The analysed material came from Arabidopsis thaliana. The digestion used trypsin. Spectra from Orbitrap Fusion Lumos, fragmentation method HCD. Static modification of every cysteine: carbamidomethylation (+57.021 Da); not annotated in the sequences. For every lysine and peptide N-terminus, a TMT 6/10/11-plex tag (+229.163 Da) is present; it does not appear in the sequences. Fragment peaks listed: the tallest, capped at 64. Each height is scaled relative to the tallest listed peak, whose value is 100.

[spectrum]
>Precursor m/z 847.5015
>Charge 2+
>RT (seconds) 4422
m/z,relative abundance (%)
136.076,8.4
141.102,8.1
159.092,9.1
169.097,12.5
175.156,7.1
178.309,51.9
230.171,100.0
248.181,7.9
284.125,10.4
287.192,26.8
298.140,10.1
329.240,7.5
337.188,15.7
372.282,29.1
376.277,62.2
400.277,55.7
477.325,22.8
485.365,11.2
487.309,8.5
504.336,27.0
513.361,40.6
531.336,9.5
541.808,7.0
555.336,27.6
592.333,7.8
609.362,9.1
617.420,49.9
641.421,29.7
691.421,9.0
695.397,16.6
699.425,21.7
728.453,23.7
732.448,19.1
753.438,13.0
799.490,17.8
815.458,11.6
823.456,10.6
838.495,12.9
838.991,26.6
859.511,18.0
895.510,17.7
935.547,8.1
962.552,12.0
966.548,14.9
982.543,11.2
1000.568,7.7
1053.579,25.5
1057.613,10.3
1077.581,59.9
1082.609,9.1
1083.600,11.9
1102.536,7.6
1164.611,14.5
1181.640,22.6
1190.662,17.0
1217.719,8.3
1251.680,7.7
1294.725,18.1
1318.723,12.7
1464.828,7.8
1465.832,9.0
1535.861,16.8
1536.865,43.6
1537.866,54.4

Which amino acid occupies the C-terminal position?
Lysine, i.e. K.

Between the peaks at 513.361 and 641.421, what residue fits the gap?
Measured gap 128.060 versus residue mass 128.059: a match to glutamine (Q).

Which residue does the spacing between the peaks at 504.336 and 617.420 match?
For a gap of 113.084, the match is leucine or isoleucine (L/I), with residue mass 113.084.

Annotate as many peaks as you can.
{"376.28": "y1", "504.34": "y2", "617.42": "y3", "732.45": "y4", "895.51": "y5", "966.55": "y6", "1053.58": "y7", "1181.64": "y8", "1294.73": "y9", "287.19": "b1", "400.28": "b2", "513.36": "b3", "641.42": "b4", "728.45": "b5", "799.49": "b6", "962.55": "b7", "1077.58": "b8", "1190.66": "b9", "1318.72": "b10", "487.31": "y2-NH3", "1164.61": "y8-NH3", "695.40": "y10-H2O++", "372.28": "a2", "485.37": "a3", "838.50": "precursor-H2O++", "838.99": "precursor-NH3++", "136.08": "immonium Y", "230.17": "tag ion"}

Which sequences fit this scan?
GLIQSAYDIQK [high, 99%]
Probable second peptide in the scan: VTTPAPADTPAPAPAEIPAPAPAPTPADVTK [z=4] - y2 477.33, b3 531.34, y4 691.42, b5 699.43, y6 859.51, b8 982.54, y8 1057.61, b11 1251.68, y13 1464.83